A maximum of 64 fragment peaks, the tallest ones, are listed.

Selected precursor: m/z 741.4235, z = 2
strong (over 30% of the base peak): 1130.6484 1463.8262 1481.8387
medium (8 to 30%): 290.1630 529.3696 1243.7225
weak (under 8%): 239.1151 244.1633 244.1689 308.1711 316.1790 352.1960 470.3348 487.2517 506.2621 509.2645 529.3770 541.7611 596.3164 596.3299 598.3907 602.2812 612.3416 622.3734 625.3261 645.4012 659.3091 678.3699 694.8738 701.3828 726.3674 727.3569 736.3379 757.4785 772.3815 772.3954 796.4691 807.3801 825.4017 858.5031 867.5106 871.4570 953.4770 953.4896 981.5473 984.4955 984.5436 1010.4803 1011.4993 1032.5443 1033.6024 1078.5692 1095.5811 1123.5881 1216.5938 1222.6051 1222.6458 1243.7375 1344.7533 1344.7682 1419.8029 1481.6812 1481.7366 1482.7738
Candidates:
#1 HTLPFEIDGIVLK, secure
Modified residues: none; Share of listed intensity explained: 51%; Bonds covered: 10 of 12; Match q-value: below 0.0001; From protein: DNA ligase (ligA, A0A3M7LBL1); Measured neutral mass: 1480.832 Da; Residues whose order the peaks leave open: I7-D8, L12-K13
Fragment ions: 239.1151 b2, 352.1960 b3, 487.2517 internal LPFE, 529.3696 y5, 596.3164 b5, 602.2812 internal PFEID, 622.3734 y11^2, 757.4785 y7, 953.4770 b8, 1010.4803 b9, 1033.6024 y9, 1095.5811 a10, 1123.5881 b10, 1130.6484 y10, 1222.6458 b11, 1243.7225 y11, 1344.7682 y12, 1481.8387 parent

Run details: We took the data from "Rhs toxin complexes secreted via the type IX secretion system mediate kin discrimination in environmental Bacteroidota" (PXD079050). Material from Chryseobacterium nematophagum was analysed. Sample details: material: culture supernatant (secreted proteins); time: overnight culture; extract: TCA precipitation. Cleavage enzyme: trypsin. Which instrument? timsTOF HT.